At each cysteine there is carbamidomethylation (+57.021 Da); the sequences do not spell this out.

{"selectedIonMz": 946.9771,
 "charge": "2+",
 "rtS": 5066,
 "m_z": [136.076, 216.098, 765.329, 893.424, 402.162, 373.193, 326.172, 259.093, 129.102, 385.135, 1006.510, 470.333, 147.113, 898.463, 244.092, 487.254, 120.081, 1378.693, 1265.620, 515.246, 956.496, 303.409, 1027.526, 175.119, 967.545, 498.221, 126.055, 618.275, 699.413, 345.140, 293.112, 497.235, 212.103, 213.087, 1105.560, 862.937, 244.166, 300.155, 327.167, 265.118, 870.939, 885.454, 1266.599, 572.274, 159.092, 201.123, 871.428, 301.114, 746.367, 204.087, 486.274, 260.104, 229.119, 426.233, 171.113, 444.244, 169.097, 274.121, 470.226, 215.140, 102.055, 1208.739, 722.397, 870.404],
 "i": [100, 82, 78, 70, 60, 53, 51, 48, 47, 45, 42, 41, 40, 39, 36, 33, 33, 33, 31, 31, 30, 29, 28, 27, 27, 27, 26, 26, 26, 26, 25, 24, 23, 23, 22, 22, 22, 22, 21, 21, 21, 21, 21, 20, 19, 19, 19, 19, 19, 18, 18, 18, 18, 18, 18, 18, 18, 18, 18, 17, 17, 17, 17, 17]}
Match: TNEGILCVIKPLDYEE
Probability: 90%
Not ruled out: none
Theoretical neutral mass: 1891.9237 Da | Mass error: +8.4 ppm | Explained intensity: 49% | Bonds covered: 8 of 15 | Protein match: Desmocollin-2 (Dsc2, P55292) | Precursor neutral mass: 1891.940 Da | Termini: one end was not made by the enzyme
Peaks accounted for: E immonium 102.055; Y immonium 136.076; b2 216.098; y2-H2O 259.093; internal-EGI 300.155; internal-NEG 301.114; internal-PLD 326.172; b3 345.140; internal-LCV 373.193; b4-NH3 385.135; b4 402.162; internal-ILCV 486.274; a5 487.254; b5-H2O 497.235; b5-NH3 498.221; b5 515.246; internal-PLDYE 618.275; y6 765.329; b8-NH3 870.404; y7 893.424; y8 1006.510; y10 1265.620; y11 1378.693

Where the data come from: Organisms in this study: Homo sapiens and Mus musculus. The proteins underwent trypsin digestion. Fragmented using HCD.